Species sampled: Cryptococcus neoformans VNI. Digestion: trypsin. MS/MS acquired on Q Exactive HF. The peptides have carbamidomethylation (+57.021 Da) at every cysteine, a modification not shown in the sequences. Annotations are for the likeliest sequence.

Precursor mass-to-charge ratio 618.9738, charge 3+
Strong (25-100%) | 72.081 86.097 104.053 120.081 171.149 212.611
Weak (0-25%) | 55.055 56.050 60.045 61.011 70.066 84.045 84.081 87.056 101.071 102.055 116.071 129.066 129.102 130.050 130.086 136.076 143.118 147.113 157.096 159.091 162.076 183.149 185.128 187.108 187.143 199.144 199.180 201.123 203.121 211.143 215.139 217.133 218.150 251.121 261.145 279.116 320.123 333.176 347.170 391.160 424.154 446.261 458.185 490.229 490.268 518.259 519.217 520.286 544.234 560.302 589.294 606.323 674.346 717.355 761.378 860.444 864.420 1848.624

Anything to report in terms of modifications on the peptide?
Negative.

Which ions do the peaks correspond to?
147.11 -> y1 +K, 218.15 -> y2 +A, 333.18 -> y3 +D, 446.26 -> y4 +L, 560.30 -> y5 +N, 674.35 -> y6 +N, 761.38 -> y7 +S, 860.44 -> y8 +V, 199.14 -> b2 +VV, 518.26 -> b5 +GDF, 589.29 -> b6 +A, 717.36 -> b7 +Q, 864.42 -> b8 +F, 129.10 -> y1-H2O, 130.09 -> y1-NH3, 201.12 -> y2-NH3, 171.15 -> a2, 490.27 -> a5, 157.10 -> internal VG, 187.11 -> internal VS, 251.12 -> internal FM-CO, 279.12 -> internal FM, 320.12 -> internal GDF, 347.17 -> internal FAQ, 391.16 -> internal GDFA, 60.05 -> S immonium, 72.08 -> V immonium, 84.05 -> Q-NH3 immonium, 84.08 -> K-NH3 immonium, 86.10 -> L/I immonium, 87.06 -> N immonium, 101.07 -> Q immonium, 104.05 -> M immonium, 120.08 -> F immonium

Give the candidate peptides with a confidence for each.
VVGDFAQFMVSNNLDAK (99%)

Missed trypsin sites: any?
It has none.

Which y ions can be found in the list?
y1, y2, y3, y4, y5, y6, y7 and y8.

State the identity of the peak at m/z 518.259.
m/z: 518.259 | Ion: b5 | Description: the first 5 residues (VVGDF), charge 1+